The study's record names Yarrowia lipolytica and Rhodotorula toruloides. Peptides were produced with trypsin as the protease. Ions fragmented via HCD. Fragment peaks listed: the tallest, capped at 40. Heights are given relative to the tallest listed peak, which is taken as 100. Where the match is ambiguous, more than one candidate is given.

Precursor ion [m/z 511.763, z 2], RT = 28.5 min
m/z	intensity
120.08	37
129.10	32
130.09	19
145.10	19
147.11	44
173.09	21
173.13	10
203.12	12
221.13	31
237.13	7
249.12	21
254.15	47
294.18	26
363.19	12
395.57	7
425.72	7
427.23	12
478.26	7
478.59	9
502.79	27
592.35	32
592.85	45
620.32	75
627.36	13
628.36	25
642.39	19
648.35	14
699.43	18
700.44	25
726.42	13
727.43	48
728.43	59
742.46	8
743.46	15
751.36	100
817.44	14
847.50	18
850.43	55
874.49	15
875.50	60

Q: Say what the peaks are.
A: 147.11 (y1) | 363.19 (y3) | 620.32 (y6) | 751.36 (y7) | 850.43 (y8) | 425.72 (y8++) | 173.09 (b2) | 129.10 (y1-H2O) | 130.09 (y1-NH3) | 254.15 (b3-H2O) | 145.10 (a2)

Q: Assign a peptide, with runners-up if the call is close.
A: ATVMGTVSEK [very high]

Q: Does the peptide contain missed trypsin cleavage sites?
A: No missed cleavages.

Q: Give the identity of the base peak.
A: You are looking at y7 at m/z 751.36, which corresponds to the last 7 residues (MGTVSEK), charge 1+.

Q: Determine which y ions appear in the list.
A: y1, y3, y6, y7 and y8.